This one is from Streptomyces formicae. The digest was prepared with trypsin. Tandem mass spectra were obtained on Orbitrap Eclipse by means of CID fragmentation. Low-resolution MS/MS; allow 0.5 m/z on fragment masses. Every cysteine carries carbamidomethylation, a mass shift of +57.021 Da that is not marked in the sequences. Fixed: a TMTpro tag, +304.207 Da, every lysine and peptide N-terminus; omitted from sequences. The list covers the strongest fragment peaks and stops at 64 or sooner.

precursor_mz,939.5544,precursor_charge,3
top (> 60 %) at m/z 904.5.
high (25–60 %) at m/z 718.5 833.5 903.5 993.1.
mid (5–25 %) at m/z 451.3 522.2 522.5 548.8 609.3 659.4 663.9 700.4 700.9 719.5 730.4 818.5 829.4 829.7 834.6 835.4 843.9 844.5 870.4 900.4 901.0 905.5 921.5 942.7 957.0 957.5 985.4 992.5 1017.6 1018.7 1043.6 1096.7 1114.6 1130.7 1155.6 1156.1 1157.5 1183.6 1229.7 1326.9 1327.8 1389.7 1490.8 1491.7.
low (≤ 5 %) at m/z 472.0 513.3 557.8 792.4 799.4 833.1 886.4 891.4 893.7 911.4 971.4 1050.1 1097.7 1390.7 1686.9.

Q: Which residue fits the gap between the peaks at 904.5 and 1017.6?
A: Peak-to-peak difference 113.1; matches leucine or isoleucine (L/I), residue mass 113.1.

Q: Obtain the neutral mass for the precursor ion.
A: It is 2815.641 Da, since (m/z − 1.00728) × 3 gives that value.

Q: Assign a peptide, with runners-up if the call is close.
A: {"GLALAVLTADCTPVLLADPVAK": "99%"}

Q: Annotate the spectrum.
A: 451.3 -> y1, 659.4 -> b4, 663.9 -> y10²⁺, 700.4 -> y4-H2O, 718.5 -> y4, 719.5 -> y4 13C, 730.4 -> b5, 829.4 -> b6, 833.5 -> y5, 834.6 -> y5 13C, 843.9 -> b14²⁺, 886.4 -> y6-H2O, 891.4 -> b15-H2O²⁺, 900.4 -> b15²⁺, 904.5 -> y6, 905.5 -> y6 13C, 942.7 -> b7, 957.0 -> b16²⁺, 992.5 -> b17²⁺, 1017.6 -> y7, 1018.7 -> y7 13C, 1043.6 -> b8, 1050.1 -> b18²⁺, 1096.7 -> b9-H2O, 1097.7 -> b9-H2O 13C, 1114.6 -> b9, 1130.7 -> y8, 1183.6 -> b21²⁺, 1326.9 -> y10, 1327.8 -> y10 13C, 1389.7 -> b11, 1390.7 -> b11 13C, 1490.8 -> b12, 1491.7 -> b12 13C, 1686.9 -> b14